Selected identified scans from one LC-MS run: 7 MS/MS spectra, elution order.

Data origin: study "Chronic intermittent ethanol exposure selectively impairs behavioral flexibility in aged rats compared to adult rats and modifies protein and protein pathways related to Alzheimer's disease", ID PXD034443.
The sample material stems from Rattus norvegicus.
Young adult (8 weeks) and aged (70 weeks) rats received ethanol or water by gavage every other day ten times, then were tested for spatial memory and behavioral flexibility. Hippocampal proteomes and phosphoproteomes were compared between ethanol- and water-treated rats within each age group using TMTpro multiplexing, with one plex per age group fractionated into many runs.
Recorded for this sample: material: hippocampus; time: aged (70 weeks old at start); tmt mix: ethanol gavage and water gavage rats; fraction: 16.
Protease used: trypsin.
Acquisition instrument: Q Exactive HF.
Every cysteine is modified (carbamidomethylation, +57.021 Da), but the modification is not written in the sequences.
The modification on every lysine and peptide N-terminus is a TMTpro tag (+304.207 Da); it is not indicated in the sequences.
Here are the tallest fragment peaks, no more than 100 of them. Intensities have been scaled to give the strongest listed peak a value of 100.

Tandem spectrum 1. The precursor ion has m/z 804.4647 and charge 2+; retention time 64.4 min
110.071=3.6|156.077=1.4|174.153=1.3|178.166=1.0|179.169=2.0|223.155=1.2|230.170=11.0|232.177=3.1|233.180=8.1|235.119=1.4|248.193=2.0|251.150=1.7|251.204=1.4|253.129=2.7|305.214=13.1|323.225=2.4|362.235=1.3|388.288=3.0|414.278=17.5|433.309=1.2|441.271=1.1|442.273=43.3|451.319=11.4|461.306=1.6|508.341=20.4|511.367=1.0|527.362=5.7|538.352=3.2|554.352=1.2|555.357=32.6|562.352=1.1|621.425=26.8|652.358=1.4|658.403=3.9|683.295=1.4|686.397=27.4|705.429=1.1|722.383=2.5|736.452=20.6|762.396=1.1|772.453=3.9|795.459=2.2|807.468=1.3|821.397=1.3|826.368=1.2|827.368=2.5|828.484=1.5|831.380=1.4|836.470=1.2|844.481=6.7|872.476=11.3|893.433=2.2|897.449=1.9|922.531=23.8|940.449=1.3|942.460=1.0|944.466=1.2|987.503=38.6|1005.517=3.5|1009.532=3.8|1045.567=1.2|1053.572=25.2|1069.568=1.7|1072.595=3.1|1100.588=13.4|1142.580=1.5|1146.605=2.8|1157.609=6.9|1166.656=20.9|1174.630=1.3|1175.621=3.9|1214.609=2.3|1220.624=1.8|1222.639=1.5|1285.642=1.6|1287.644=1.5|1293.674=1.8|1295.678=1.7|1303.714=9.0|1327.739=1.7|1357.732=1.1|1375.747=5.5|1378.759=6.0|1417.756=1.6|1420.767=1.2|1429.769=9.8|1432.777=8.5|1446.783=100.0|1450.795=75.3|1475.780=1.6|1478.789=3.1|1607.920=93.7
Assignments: 110.071 (imm(H)), 305.214 (cleaved tag), 414.278 (a1), 433.309 (y1-H2O), 442.273 (b1), 451.319 (y1), 508.341 (y2), 527.362 (a2), 555.357 (b2), 621.425 (y3), 658.403 (a3), 686.397 (b3), 736.452 (y4), 795.459 (p-H2O^2), 844.481 (a4), 872.476 (b4), 922.531 (y5), 987.503 (b5), 1053.572 (y6), 1072.595 (a6), 1100.588 (b6), 1157.609 (b7), 1166.656 (y7), 1607.920 (p)
Candidate: HLMWDLGK (0.99)

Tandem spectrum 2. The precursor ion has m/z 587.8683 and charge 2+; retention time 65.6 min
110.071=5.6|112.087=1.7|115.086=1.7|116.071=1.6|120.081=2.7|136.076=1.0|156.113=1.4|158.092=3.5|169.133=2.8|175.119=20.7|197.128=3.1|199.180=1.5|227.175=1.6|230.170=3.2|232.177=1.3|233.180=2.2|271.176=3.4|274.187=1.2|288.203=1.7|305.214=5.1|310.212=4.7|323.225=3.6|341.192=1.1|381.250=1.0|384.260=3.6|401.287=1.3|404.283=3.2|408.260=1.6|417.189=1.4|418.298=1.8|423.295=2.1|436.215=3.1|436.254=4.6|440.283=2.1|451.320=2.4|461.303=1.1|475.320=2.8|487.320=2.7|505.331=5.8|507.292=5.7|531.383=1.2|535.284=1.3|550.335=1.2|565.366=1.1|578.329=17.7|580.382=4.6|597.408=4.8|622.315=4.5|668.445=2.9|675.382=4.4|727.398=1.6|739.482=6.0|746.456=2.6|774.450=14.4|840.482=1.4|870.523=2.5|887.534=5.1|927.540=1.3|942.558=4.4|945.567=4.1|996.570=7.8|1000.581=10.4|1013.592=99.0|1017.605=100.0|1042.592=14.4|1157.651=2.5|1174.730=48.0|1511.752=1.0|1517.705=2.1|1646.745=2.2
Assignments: 112.087 (imm(R-NH3)), 158.092 (y1-NH3), 175.119 (y1), 271.176 (y2-NH3), 288.203 (y2), 305.214 (cleaved tag), 310.212 (internal PVL), 381.250 (internal APVL), 384.260 (y3-NH3), 401.287 (y3), 408.260 (a1), 423.295 (internal PVLL), 436.254 (b1), 507.292 (b2), 550.335 (a3), 578.329 (b3), 580.382 (y5-NH3), 597.408 (y5), 668.445 (y6), 675.382 (b4), 739.482 (y7), 746.456 (a5), 774.450 (b5), 887.534 (b6), 1174.730 (p)
Candidate: MAAPVLLR (0.99)

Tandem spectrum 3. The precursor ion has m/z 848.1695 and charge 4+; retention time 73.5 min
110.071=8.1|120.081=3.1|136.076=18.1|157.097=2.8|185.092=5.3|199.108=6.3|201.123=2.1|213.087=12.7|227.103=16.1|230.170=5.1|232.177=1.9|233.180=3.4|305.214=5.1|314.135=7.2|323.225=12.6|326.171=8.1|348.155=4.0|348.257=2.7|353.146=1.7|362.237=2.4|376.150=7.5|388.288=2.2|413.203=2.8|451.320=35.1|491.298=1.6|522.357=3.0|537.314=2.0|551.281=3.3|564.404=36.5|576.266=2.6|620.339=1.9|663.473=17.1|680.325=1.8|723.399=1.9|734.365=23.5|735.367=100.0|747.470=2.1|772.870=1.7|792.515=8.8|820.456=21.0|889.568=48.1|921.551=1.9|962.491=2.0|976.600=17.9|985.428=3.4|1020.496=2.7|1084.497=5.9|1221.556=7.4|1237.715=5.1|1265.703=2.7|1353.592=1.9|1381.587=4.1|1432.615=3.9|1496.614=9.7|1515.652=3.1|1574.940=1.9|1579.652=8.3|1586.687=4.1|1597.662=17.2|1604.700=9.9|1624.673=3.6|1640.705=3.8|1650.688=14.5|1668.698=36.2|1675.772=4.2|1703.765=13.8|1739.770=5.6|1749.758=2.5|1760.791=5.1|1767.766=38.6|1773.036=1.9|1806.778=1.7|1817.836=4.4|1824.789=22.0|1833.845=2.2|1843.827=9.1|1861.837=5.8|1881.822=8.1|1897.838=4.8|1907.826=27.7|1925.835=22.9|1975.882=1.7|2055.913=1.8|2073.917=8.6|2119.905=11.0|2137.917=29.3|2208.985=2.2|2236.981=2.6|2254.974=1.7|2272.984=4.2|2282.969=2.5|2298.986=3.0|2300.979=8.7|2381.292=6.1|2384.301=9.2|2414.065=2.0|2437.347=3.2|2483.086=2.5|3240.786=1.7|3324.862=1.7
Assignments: 110.071 (imm(H)), 136.076 (imm(Y)), 157.097 (internal VG), 185.092 (internal SP), 199.108 (internal TP), 201.123 (internal IS), 213.087 (internal PD), 227.103 (internal PE), 305.214 (cleaved tag), 314.135 (internal TPD), 326.171 (internal PEV), 376.150 (internal PDY), 413.203 (internal SPEV), 451.320 (y1), 551.281 (b2), 564.404 (y2), 576.266 (internal PDYIS), 663.473 (y3), 680.325 (b3), 792.515 (y4), 889.568 (y5), 976.600 (y6), 985.428 (b6), 1020.496 (b7-CH4SO), 1084.497 (b7), 1221.556 (b8), 1353.592 (a9), 1381.587 (b9), 1432.615 (b10-CH4SO), 1496.614 (b10), 1579.652 (b11-H2O), 1597.662 (b11), 1604.700 (b12-CH4SO), 1640.705 (a12), 1650.688 (b12-H2O), 1668.698 (b12), 1703.765 (b13-CH4SO), 1739.770 (a13), 1749.758 (b13-H2O), 1760.791 (b14-CH4SO), 1767.766 (b13), 1806.778 (b14-H2O), 1824.789 (b14), 1861.837 (b15-CH4SO), 1897.838 (a15), 1907.826 (b15-H2O), 1925.835 (b15), 2073.917 (b17-CH4SO), 2119.905 (b17-H2O), 2137.917 (b17), 2236.981 (b18-CH4SO), 2272.984 (a18), 2282.969 (b18-H2O), 2300.979 (b18), 2414.065 (b19), 2483.086 (b20-H2O)
Candidate: MDETGM(+15.99)VHCDTAVGTPDYISPEVLK (0.99)

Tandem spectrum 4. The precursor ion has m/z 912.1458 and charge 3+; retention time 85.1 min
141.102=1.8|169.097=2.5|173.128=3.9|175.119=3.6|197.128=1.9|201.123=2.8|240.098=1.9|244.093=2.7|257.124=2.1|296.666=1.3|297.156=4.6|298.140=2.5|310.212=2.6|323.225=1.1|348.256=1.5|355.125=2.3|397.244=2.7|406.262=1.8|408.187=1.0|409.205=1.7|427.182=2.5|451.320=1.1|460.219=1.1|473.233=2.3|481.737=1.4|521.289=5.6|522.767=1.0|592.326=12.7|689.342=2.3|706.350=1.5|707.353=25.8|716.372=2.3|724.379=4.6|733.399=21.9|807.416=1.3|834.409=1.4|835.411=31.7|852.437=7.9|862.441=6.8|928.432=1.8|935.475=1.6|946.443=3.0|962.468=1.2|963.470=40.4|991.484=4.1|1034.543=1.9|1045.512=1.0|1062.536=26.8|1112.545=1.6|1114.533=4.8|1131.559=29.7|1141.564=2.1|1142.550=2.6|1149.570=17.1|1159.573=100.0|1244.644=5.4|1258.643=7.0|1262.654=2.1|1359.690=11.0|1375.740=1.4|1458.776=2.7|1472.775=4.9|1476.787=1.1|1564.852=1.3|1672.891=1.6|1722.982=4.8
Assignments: 141.102 (internal PA-CO), 169.097 (internal PA), 173.128 (internal SI-CO), 175.119 (y1), 197.128 (internal VP), 201.123 (internal SI), 244.093 (internal DQ), 257.124 (internal QQ), 298.140 (internal PAE), 406.262 (b1), 427.182 (internal PAEE), 460.219 (internal PGSFA), 521.289 (b2), 592.326 (b3), 689.342 (b4-H2O), 707.353 (b4), 716.372 (y7-NH3), 733.399 (y7), 807.416 (a5), 835.411 (b5), 862.441 (y8), 935.475 (a6), 946.443 (b6-NH3), 963.470 (b6), 991.484 (y9), 1034.543 (a7), 1045.512 (b7-NH3), 1062.536 (b7), 1131.559 (b8-H2O), 1141.564 (y11-H2O), 1142.550 (y11-NH3), 1149.570 (b8), 1159.573 (y11), 1244.644 (b9-H2O), 1258.643 (y12), 1262.654 (b9), 1359.690 (y13), 1375.740 (b10), 1458.776 (b11-H2O), 1472.775 (y14), 1476.787 (b11)
Candidate: TDADQQVSILTVPAEEPGSFAVR (0.99)

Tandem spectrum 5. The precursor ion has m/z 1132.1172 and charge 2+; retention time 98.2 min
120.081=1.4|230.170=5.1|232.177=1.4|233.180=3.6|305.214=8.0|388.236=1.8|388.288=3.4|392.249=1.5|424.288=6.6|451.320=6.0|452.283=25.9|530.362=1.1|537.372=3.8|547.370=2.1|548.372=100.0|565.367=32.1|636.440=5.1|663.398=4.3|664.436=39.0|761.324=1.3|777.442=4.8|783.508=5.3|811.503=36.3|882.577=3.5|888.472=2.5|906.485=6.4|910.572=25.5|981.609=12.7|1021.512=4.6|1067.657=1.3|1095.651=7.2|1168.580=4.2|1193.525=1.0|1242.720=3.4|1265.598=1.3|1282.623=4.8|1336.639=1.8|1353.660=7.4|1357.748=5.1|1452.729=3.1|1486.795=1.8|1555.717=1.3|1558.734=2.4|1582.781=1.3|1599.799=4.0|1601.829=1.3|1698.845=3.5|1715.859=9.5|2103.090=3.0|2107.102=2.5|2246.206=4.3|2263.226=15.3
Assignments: 120.081 (imm(F)), 305.214 (cleaved tag), 424.288 (a1), 451.320 (y1), 452.283 (b1), 530.362 (y2-H2O), 537.372 (a2), 548.372 (y2), 565.367 (b2), 636.440 (a3), 663.398 (y3), 664.436 (b3), 777.442 (y4), 783.508 (a4), 811.503 (b4), 882.577 (a5), 888.472 (y5-H2O), 906.485 (y5), 910.572 (b5), 981.609 (b6), 1021.512 (y6), 1067.657 (a7), 1095.651 (b7), 1168.580 (y7), 1242.720 (b8), 1265.598 (y8-NH3), 1282.623 (y8), 1336.639 (y9-NH3), 1353.660 (y9), 1357.748 (b9), 1452.729 (y10), 1486.795 (b10), 1582.781 (y11-NH3), 1599.799 (y11), 1715.859 (b12), 2263.226 (p)
Candidate: FLVFVANFDENDPK (0.99)

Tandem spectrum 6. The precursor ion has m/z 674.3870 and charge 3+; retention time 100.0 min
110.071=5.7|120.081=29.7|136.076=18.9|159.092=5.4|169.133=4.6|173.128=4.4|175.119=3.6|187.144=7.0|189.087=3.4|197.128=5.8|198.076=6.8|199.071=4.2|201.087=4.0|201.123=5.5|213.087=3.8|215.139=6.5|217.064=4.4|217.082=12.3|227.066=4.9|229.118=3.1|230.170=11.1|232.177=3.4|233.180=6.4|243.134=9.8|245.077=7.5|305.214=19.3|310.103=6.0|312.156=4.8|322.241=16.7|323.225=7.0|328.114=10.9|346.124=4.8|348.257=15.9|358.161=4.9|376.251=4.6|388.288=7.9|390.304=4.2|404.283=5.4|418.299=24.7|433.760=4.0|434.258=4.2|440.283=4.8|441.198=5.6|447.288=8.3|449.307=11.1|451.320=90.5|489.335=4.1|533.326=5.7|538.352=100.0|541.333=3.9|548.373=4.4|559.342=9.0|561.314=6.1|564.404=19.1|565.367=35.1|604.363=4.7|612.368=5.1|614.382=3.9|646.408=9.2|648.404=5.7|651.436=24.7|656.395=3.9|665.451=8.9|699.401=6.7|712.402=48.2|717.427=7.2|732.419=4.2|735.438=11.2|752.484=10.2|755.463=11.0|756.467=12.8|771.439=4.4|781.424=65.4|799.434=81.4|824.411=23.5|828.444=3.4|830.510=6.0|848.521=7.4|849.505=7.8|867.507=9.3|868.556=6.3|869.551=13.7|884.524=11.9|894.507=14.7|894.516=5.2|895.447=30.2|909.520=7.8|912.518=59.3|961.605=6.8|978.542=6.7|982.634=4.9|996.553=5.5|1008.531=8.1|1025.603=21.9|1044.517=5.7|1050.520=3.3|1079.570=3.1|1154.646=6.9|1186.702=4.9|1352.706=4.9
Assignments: 120.081 (imm(F)), 173.128 (internal SL-CO), 187.144 (internal TL-CO), 189.087 (internal DT-CO), 197.128 (internal TL-H2O), 199.071 (internal DT-H2O), 201.123 (internal SL), 215.139 (internal TL), 217.082 (internal DT), 227.066 (internal ED-H2O), 243.134 (internal LE), 245.077 (internal ED), 305.214 (cleaved tag), 328.114 (internal EDT-H2O), 346.124 (internal EDT), 358.161 (internal LED), 390.304 (a1), 418.299 (b1), 434.258 (y5^2), 451.320 (y1), 538.352 (y2), 565.367 (b2), 648.404 (b3-CH4SO), 651.436 (y3), 712.402 (b3), 735.438 (b4-CH4SO), 752.484 (y4), 771.439 (a4), 781.424 (b4-H2O), 799.434 (b4), 848.521 (b5-CH4SO), 849.505 (y5-H2O), 867.507 (y5), 884.524 (a5), 894.507 (b5-H2O), 912.518 (b5), 961.605 (b6-CH4SO), 978.542 (y6-H2O), 996.553 (y6), 1025.603 (b6), 1154.646 (b7), 1352.706 (b9-H2O)
Candidate: LFM(+15.99)SLLEDTLSK (0.99)

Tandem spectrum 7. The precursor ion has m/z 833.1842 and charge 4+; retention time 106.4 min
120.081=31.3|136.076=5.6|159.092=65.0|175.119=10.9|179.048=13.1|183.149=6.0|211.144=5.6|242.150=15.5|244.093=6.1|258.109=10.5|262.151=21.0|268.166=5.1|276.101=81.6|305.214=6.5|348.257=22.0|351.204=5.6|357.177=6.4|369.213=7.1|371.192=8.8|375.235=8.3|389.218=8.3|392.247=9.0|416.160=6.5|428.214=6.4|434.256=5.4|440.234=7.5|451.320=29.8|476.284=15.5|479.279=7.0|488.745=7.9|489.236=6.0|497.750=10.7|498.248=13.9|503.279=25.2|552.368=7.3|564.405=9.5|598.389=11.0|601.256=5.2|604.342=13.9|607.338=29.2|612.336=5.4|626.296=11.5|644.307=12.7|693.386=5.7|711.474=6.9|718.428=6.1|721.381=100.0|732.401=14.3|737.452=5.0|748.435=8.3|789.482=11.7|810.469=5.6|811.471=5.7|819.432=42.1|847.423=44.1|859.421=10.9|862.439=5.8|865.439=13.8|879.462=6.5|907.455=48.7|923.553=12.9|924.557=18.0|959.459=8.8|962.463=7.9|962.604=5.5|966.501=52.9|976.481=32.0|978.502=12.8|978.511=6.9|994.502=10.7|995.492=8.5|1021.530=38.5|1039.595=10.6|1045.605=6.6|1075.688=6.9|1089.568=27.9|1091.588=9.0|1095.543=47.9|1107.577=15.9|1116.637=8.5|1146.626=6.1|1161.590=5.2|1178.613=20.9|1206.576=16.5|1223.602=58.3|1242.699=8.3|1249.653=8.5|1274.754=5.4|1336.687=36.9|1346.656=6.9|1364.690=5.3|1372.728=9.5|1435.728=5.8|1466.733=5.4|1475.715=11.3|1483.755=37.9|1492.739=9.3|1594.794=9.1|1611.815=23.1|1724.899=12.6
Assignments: 120.081 (imm(F)), 159.092 (imm(W)), 175.119 (y1), 242.150 (internal LQ), 244.093 (internal DAG), 258.109 (internal QE), 262.151 (y2), 305.214 (cleaved tag), 357.177 (internal DAGL), 371.192 (internal LQE), 375.235 (y3), 389.218 (internal LQF), 392.247 (b1), 476.284 (y4), 479.279 (b2), 604.342 (y5), 607.338 (b3), 693.386 (a4), 721.381 (b4), 732.401 (y6), 819.432 (y7), 879.462 (a5), 907.455 (b5), 966.501 (y8), 976.481 (b6-H2O), 994.502 (b6), 1089.568 (b7-H2O), 1095.543 (y9), 1107.577 (b7), 1161.590 (b8-NH3), 1178.613 (b8), 1206.576 (y10-NH3), 1223.602 (y10), 1249.653 (b9), 1336.687 (y11), 1346.656 (b10-H2O), 1466.733 (y12-NH3), 1475.715 (b12-NH3), 1483.755 (y12), 1492.739 (b12), 1594.794 (y13-NH3), 1611.815 (y13), 1724.899 (y14)
Candidate: SSQNWSLAADAGLLQFLQEFSQQTISR (0.99)